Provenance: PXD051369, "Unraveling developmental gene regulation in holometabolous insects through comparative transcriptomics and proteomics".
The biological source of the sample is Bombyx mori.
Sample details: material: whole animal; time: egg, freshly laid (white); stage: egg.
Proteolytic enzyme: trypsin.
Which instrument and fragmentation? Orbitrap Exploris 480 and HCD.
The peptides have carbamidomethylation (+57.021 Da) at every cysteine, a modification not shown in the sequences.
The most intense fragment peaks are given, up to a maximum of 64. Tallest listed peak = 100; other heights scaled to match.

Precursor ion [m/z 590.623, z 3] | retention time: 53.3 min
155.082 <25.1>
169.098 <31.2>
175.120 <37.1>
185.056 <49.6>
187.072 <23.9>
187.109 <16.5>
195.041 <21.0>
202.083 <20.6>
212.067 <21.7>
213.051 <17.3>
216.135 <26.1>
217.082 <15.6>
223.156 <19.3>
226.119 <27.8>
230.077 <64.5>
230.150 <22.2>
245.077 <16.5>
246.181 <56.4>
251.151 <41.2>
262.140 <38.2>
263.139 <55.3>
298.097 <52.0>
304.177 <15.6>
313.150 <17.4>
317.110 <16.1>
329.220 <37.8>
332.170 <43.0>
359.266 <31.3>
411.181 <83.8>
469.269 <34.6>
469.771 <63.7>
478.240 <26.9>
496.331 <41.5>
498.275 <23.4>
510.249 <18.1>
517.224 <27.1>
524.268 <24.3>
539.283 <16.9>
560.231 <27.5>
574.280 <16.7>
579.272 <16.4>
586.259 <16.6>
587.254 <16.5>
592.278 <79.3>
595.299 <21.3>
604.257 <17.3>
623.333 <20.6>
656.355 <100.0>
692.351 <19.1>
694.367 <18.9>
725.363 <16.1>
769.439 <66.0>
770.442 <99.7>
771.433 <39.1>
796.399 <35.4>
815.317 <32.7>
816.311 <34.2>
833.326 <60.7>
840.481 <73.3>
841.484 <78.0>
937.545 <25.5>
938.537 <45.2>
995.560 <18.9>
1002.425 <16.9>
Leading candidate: DNSKDESGPALCHLVK
How sure: high, 99%
Modifications: only the fixed ones
Elemental formula: C73H120N22O27S
Monoisotopic mass: 1768.8414 Da
Bond coverage: 10 of 15
Protein: Gephyrin (BmGphn, A0A2Z6BY24)
Location: 17-32
Protein's organism: Bombyx mori
Residues whose order the peaks leave open: D1-N2, K4-D5, E6-G8, V15-K16
Assigned peaks: y2 +VK = 246.18; y3 +L = 359.27; y4 +H = 496.33; y5 +C = 656.36; y6 +L = 769.44; y7 +A = 840.48; y8++ +P = 469.27; b2 +DN = 230.08; b3 +S = 317.11; b5 +KD = 560.23; b8 +ESG = 833.33; b2-H2O = 212.07; b2-NH3 = 213.05; b8-H2O = 815.32; b8-NH3 = 816.31; a2 = 202.08; GPA internal = 226.12; SGPA internal = 313.15; LCH internal = 411.18; CHLV internal = 510.25; LCHL internal = 524.27; PALCH internal = 579.27; PALCHL internal = 692.35; y7 13C = 841.48